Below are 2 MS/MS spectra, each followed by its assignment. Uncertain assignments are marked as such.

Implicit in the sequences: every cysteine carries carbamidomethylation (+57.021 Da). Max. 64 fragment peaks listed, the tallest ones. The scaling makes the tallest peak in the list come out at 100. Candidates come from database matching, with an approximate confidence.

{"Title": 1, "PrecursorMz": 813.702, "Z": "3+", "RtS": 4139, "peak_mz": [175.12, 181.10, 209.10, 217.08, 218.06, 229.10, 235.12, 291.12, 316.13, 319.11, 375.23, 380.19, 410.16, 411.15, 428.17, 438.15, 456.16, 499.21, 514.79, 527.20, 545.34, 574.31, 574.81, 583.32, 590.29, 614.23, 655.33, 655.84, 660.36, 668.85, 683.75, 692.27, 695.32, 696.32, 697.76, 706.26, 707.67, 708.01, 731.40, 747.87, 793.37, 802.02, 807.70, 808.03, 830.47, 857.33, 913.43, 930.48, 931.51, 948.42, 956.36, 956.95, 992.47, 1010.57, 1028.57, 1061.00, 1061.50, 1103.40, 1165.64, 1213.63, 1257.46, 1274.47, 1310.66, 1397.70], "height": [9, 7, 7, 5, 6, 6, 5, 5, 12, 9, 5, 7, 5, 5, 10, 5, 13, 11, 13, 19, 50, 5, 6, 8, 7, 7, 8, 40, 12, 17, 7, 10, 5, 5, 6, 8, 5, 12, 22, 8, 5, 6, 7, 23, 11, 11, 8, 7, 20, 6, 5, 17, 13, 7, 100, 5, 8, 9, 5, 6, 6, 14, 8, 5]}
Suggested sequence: CGTHASGWMDGNHPTVADGIVTR - 75%
Precursor neutral mass: 2438.084 Da
What each peak is: 175.12 = y1+, 209.10 = HA internal, 218.06 = b2+, 235.12 = HP internal, 319.11 = b3+, 375.23 = y3+, 428.17 = a4+, 438.15 = b4-H2O+, 456.16 = b4+, 499.21 = a5+, 514.79 = y10++, 527.20 = b5+, 545.34 = y5+, 574.31 = y11-H2O++, 574.81 = y11-NH3++, 583.32 = y11++, 614.23 = b6+, 660.36 = y6+, 668.85 = y13++, 697.76 = b13-NH3++, 706.26 = b13++, 707.67 = y20+++, 708.01 = y20+++ 13C, 731.40 = y7+, 807.70 = precursor-H2O+++, 808.03 = precursor-NH3+++, 830.47 = y8+, 857.33 = b8+, 913.43 = y17++, 931.51 = y9+, 956.95 = y18++, 992.47 = y19++, 1010.57 = y10-H2O+, 1028.57 = y10+, 1061.00 = y20++, 1061.50 = y20++ 13C, 1103.40 = b10+, 1165.64 = y11+, 1274.47 = b12+

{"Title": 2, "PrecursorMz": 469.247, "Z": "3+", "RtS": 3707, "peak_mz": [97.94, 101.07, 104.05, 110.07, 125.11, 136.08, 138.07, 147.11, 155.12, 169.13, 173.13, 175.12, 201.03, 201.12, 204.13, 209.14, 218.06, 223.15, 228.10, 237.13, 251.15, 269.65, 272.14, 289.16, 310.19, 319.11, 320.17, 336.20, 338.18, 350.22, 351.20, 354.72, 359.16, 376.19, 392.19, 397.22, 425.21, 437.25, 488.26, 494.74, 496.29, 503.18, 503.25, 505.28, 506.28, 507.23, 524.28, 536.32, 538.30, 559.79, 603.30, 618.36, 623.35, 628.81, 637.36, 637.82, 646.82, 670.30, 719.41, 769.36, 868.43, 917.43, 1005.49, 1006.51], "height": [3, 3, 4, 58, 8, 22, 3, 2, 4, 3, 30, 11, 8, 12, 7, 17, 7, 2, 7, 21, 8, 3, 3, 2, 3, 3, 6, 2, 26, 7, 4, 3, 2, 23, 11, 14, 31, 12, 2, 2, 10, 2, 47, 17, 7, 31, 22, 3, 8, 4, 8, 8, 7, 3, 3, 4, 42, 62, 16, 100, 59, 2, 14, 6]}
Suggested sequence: LSSLHVVYMSNR - 75%
Precursor neutral mass: 1404.719 Da
What each peak is: 104.05 = Imm-M, 110.07 = Imm-H, 136.08 = Imm-Y, 173.13 = a2+, 175.12 = y1+, 201.12 = b2+, 209.14 = HV-CO internal, 223.15 = LH-CO internal, 237.13 = HV internal, 251.15 = LH internal, 269.65 = b5++, 272.14 = y2-NH3+, 289.16 = y2+, 320.17 = SLH-H2O internal, 336.20 = HVV internal, 338.18 = SLH internal, 350.22 = LHV internal, 359.16 = y3-NH3+, 376.19 = y3+, 425.21 = SSLH internal, 437.25 = SLHV internal, 494.74 = y8-NH3++, 503.25 = y8++, 507.23 = y4+, 538.30 = b5+, 559.79 = y9++, 603.30 = y10++, 637.36 = b6+, 637.82 = y11-H2O++, 646.82 = y11++, 670.30 = y5+, 769.36 = y6+, 868.43 = y7+, 1005.49 = y8+

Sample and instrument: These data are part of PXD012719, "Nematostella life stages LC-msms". Material from Nematostella vectensis was analysed. Protease for the digest: trypsin. Acquisition: HCD on Q Exactive.